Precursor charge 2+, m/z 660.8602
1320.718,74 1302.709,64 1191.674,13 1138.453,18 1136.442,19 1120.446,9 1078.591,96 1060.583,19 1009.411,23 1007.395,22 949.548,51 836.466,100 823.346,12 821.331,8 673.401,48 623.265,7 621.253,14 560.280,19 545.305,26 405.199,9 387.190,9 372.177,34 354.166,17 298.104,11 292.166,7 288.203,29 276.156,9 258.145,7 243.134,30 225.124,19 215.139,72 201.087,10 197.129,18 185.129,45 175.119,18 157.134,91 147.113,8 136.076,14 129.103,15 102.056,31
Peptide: EIEIYKQELR
Match confidence: 99%
Modified residues: none; Formula: C59H97N15O19; Calculated monoisotopic mass: 1319.7085 Da; Share of listed intensity explained: 61%; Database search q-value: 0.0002; Neutral mass: 1319.706 Da
Peak annotations:
* 175.119 = y1
* 288.203 = y2
* 545.305 = y4
* 673.401 = y5
* 836.466 = y6
* 949.548 = y7
* 1078.591 = y8
* 1191.674 = y9
* 243.134 = b2
* 372.177 = b3
* 1060.583 = y8-H2O
* 225.124 = b2-H2O
* 354.166 = b3-H2O
* 102.056 = a1
* 215.139 = a2
* 1320.718 = precursor
* 292.166 = int. YK
* 136.076 = immonium Y

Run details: This one is from Enterobacter cloacae. Sample conditions: strain: ATCC 23355; material: cell lysate; extract: streptavidin enrichment of click-labelled proteins. The proteins underwent trypsin digestion. MS/MS acquired on Q Exactive Plus. Where isotope peaks gave a fragment's charge, it was converted to its singly charged m/z.